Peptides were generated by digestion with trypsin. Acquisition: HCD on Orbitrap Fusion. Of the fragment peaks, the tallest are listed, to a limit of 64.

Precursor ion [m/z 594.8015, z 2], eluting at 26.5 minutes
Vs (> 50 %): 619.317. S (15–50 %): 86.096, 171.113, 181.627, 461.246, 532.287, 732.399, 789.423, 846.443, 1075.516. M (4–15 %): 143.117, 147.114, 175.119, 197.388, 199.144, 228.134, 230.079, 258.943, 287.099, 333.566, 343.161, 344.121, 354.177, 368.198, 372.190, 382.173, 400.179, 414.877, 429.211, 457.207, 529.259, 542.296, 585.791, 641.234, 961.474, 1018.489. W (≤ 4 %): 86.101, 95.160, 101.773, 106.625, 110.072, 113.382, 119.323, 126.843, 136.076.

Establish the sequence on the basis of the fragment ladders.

The precursor ion (m/z 594.8015, charge 2+) has a neutral mass of 1187.588 Da.

y series (read from the C-terminus; start 19.018, water plus a proton):
y1 175.119: +156.101 = R
y? 461.246: +286.127 = a stretch that the mass alone does not identify
y? 532.287: +71.041 = A
y? 619.317: +87.030 = S
y? 732.399: +113.082 = L/I
y? 789.423: +57.024 = G
y? 846.443: +57.020 = G
y? 961.474: +115.031 = D
y? 1018.489: +57.015 = G
y? 1075.516: +57.027 = G
End of the y ladder to MH+: 113.08 = L/I

From the N-terminus, the b series, with one proton (1.007) as its origin:
b2 171.113: +170.106 = a gap (could be A + V, or G + L/I, in either order)
b3 228.134: +57.021 = G
b4 343.161: +115.027 = D
b5 400.179: +57.018 = G
b6 457.207: +57.028 = G

From these steps alone: LGGDGGLSA[gap 286.127]R. I and L are not distinguished.

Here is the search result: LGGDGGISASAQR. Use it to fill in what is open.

286.127 Da is SAQ, whose residues add up to 286.128.
The peptide's calculated mass is 1187.589 Da.

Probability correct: 0.99
Peak identities: y6+ at 619.317 | y9+ at 846.443 | y12+ at 1075.516 | y8+ at 789.423 | y5+ at 532.287 | y7+ at 732.399 | L/I immonium at 86.096 | y4+ at 461.246 | b2+ at 171.113 | y10+ at 961.474 | y1+ at 175.119 | a6+ at 429.211 | b3+ at 228.134 | y11+ at 1018.489 | b4+ at 343.161 | a5+ at 372.190 | int. GGDG at 287.099 | int. GGD at 230.079 | y12-H2O++ at 529.259 | b5-H2O+ at 382.173 | b5+ at 400.179 | precursor-H2O++ at 585.791 | a2+ at 143.117 | b6+ at 457.207